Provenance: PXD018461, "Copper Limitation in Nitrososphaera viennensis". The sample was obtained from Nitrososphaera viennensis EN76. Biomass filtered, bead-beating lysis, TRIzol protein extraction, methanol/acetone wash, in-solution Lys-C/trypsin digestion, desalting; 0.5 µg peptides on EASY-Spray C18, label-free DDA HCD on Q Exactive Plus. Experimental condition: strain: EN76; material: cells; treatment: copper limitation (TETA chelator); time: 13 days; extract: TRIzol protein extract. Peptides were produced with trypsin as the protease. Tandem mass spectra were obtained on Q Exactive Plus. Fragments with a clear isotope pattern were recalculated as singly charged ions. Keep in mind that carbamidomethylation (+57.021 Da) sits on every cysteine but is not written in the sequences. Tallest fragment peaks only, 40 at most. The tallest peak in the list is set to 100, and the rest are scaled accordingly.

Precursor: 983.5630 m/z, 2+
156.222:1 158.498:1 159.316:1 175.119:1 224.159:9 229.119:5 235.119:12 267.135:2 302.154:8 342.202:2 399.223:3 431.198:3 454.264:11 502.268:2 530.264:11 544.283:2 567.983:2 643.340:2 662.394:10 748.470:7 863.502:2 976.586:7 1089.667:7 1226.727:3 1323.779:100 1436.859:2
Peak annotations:
ion	m/z
y(1) +R	175.12
y(6)	748.47
y(7) +D	863.50
y(8) +L	976.59
y(9) +I	1089.67
y(10) +H	1226.73
y(11) +P	1323.78
y(11)^2+	662.39
y(12) +I	1436.86
b(2) +VE	229.12
b(3) +L	342.20
b(4) +G	399.22
b(5) +M	530.26
b(6) +I	643.34
a(5)	502.27
internal PH	235.12
internal LGM	302.15
internal ELGM	431.20
ID: VELGMIPHILDTIIFVR
Match confidence: almost certain
Close rivals: none in contention
Molecular formula: C92H152N22O23S
Monoisotopic mass: 1965.1121 Da
Precursor mass error: -0.4 ppm
Backbone bonds with an ion: 11 of 16
Protein: Putative PilT domain protein/Type II secretion system protein E (NVIE_007780, A0A060HP73)
Residues: 376-392
Observed mass: 1965.111 Da
Residues whose order the peaks leave open: V1-E2, T12-V16